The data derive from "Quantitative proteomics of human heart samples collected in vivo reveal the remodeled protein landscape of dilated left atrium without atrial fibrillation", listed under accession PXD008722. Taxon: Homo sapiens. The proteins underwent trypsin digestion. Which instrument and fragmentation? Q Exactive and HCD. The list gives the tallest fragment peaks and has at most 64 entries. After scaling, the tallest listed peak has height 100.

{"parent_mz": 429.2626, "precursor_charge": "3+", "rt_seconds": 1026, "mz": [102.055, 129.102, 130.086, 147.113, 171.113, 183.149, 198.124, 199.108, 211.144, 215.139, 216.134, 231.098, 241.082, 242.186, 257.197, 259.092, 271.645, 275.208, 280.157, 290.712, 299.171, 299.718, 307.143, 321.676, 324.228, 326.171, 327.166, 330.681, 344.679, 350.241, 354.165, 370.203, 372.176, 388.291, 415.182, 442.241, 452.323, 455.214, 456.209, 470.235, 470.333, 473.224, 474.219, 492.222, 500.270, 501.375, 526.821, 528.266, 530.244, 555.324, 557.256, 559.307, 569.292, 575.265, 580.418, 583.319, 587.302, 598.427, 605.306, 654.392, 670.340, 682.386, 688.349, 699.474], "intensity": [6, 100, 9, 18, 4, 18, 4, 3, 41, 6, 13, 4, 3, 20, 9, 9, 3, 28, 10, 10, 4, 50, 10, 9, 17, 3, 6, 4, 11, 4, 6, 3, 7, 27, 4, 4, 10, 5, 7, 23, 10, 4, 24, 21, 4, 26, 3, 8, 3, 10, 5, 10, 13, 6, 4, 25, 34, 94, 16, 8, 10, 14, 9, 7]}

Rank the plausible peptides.
SKEQ[+0.9840]LTPLIKK
Probability correct: 99%

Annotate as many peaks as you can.
147.113  y1
275.208  y2
388.291  y3
501.375  y4
598.427  y5
299.718  y5++
699.474  y6
350.241  y6++
216.134  b2
474.219  b4
587.302  b5
688.349  b6
344.679  b6++
129.102  y1-H2O
130.086  y1-NH3
257.197  y2-H2O
526.821  y9-H2O++
198.124  b2-H2O
199.108  b2-NH3
327.166  b3-H2O
456.209  b4-H2O
569.292  b5-H2O
670.340  b6-H2O
559.307  a5
183.149  internal PL-CO
211.144  internal PL
215.139  internal LT
231.098  internal EQ[+0.9840]-CO
241.082  internal EQ[+0.9840]-H2O
242.186  internal IK
259.092  internal EQ[+0.9840]
324.228  internal PLI
354.165  internal EQ[+0.9840]L-H2O
372.176  internal EQ[+0.9840]L
452.323  internal PLIK
473.224  internal EQ[+0.9840]LT
500.270  internal KEQ[+0.9840]L
102.055  imm. E

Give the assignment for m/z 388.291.
m/z 388.291 represents y3, namely the last 3 residues (IKK), charge 1+.